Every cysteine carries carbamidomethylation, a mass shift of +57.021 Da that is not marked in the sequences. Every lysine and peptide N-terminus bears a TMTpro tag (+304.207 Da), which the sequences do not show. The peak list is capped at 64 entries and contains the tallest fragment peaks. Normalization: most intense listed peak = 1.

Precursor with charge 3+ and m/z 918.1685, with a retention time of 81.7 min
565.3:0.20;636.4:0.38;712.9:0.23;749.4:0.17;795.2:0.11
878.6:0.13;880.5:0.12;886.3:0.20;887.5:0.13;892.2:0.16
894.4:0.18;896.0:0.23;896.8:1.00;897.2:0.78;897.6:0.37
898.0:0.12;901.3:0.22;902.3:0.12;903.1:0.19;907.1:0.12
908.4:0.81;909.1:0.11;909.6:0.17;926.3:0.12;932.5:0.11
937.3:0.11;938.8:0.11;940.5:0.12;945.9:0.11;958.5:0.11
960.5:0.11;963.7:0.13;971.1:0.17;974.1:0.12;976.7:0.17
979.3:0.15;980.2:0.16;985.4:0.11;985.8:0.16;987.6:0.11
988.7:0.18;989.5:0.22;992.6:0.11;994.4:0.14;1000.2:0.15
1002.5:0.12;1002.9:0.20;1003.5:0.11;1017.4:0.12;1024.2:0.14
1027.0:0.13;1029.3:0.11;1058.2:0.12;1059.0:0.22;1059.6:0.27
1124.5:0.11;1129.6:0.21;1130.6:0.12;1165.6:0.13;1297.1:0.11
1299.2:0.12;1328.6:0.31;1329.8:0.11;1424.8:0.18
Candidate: EGAM[Oxidation]SAQLGYPVVGWHIANK
Estimated confidence: 0.90
Modifications: oxidation on M4
Calculated monoisotopic mass: 2751.4664 Da
Residues whose order the peaks leave open: E1-S5, A6-G9, P11-V13, G14-H16, N19-K20
Annotated peaks:
565.3:0.20 <y2>;636.4:0.38 <y3>;712.9:0.23 <y10++>;749.4:0.17 <y4>;795.2:0.11 <unassigned>
878.6:0.13 <unassigned>;880.5:0.12 <unassigned>;886.3:0.20 <unassigned>;887.5:0.13 <unassigned>;892.2:0.16 <unassigned>
894.4:0.18 <unassigned>;896.0:0.23 <unassigned>;896.8:1.00 <unassigned>;897.2:0.78 <unassigned>;897.6:0.37 <unassigned>
898.0:0.12 <unassigned>;901.3:0.22 <unassigned>;902.3:0.12 <unassigned>;903.1:0.19 <unassigned>;907.1:0.12 <unassigned>
908.4:0.81 <unassigned>;909.1:0.11 <unassigned>;909.6:0.17 <unassigned>;926.3:0.12 <unassigned>;932.5:0.11 <unassigned>
937.3:0.11 <unassigned>;938.8:0.11 <unassigned>;940.5:0.12 <unassigned>;945.9:0.11 <unassigned>;958.5:0.11 <unassigned>
960.5:0.11 <unassigned>;963.7:0.13 <unassigned>;971.1:0.17 <unassigned>;974.1:0.12 <unassigned>;976.7:0.17 <unassigned>
979.3:0.15 <y15++>;980.2:0.16 <unassigned>;985.4:0.11 <unassigned>;985.8:0.16 <unassigned>;987.6:0.11 <unassigned>
988.7:0.18 <unassigned>;989.5:0.22 <unassigned>;992.6:0.11 <unassigned>;994.4:0.14 <unassigned>;1000.2:0.15 <unassigned>
1002.5:0.12 <unassigned>;1002.9:0.20 <b16++>;1003.5:0.11 <unassigned>;1017.4:0.12 <unassigned>;1024.2:0.14 <unassigned>
1027.0:0.13 <unassigned>;1029.3:0.11 <unassigned>;1058.2:0.12 <unassigned>;1059.0:0.22 <b17++>;1059.6:0.27 <unassigned>
1124.5:0.11 <unassigned>;1129.6:0.21 <y7>;1130.6:0.12 <y7 13C>;1165.6:0.13 <b9>;1297.1:0.11 <unassigned>
1299.2:0.12 <unassigned>;1328.6:0.31 <b10>;1329.8:0.11 <unassigned>;1424.8:0.18 <y10>

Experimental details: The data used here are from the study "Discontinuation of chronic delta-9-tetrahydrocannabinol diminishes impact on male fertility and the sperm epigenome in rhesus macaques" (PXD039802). This one is from Macaca mulatta. The sample: run type: fraction series; material: seminal fluid; mixed conditions: pre-THC, moderate THC, heavy THC and post-discontinuation samples plus pooled reference. Digest: trypsin. Acquisition instrument: Orbitrap Fusion. The fragment scans are low resolution (about ±0.5 m/z).